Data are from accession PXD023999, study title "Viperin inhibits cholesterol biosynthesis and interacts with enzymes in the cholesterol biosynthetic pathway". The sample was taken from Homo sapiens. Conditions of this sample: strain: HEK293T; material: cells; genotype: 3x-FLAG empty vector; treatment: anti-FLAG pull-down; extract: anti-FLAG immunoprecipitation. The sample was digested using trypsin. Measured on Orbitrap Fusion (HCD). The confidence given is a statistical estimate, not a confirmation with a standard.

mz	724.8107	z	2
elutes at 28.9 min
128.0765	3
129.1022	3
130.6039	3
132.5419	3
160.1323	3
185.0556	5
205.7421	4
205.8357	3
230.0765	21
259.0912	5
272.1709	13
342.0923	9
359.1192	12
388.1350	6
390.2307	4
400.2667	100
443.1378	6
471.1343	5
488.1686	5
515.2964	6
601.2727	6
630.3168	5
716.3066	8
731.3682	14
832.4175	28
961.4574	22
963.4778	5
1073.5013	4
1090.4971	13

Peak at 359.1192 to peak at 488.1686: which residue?
gap=129.0494; residue=glutamate (E); residue mass=129.0426

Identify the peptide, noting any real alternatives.
DNEEETTDDPRK
Match probability: 0.99

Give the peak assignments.
129.1022 -> y1-H2O+, 230.0765 -> b2+, 259.0912 -> int(EE), 342.0923 -> b3-NH3+, 359.1192 -> b3+, 388.1350 -> int(EEE), 400.2667 -> y3+, 471.1343 -> b4-NH3+, 488.1686 -> b4+, 515.2964 -> y4+, 601.2727 -> y10-H2O++, 630.3168 -> y5+, 716.3066 -> prec-NH3++, 731.3682 -> y6+, 832.4175 -> y7+, 961.4574 -> y8+, 1090.4971 -> y9+

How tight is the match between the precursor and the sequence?
Since the calculated m/z is 724.8104, the error works out to +0.4 ppm.

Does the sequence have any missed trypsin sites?
Count: 1. Location: after R11.

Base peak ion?
Identity of m/z 400.2667: y3+ - the last 3 residues (PRK), charge 1+.

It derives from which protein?
Cell division cycle 5-like protein (CDC5L, Q99459), residues 111 to 122.